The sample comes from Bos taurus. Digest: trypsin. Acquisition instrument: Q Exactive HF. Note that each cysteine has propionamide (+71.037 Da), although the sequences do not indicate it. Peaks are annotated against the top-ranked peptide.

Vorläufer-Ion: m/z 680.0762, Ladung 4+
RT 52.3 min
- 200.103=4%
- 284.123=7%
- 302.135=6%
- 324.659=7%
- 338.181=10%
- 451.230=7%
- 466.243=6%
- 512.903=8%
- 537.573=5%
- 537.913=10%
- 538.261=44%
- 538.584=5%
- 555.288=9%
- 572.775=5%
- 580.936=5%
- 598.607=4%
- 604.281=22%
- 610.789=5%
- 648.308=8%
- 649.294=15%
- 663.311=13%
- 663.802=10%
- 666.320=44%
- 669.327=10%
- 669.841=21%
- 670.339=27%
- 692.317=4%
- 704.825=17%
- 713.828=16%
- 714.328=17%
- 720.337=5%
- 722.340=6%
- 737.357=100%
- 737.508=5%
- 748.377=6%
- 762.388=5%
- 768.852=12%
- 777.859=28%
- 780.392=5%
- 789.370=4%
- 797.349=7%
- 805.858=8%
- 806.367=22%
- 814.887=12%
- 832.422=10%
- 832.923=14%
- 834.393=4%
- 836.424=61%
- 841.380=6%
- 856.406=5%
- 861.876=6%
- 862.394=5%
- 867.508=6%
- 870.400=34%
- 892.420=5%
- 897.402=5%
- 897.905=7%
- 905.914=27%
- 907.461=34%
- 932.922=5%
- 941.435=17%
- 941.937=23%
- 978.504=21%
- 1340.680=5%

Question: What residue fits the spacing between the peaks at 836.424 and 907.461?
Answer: Measured gap 71.037 versus residue mass 71.037: a match to alanine (A).

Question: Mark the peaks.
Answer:
451.230 y3
538.261 y4
666.320 y5
737.357 y6
836.424 y7
907.461 y8
978.504 y9
338.181 b3
466.243 b4
780.392 b7
663.311 b11++
713.828 b12++
777.859 b13++
806.367 b14++
537.913 b14+++
870.400 b15++
905.914 b16++
604.281 b16+++
941.435 b17++
648.308 y5-H2O
324.659 y5-H2O++
720.337 y6-NH3
762.388 b7-H2O
704.825 b12-H2O++
768.852 b13-H2O++
897.402 b16-NH3++
932.922 b17-NH3++
200.103 int QA
714.328 b12++ M+1
897.905 b16-NH3++ M+1
941.937 b17++ M+1

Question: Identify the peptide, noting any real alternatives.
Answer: TVHQNSIYHCATQGQAAVAQSFER
Reliability: confident, 99%

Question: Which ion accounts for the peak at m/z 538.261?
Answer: Ion y4 is the peak at m/z 538.261: the last 4 residues (SFER), charge 1+.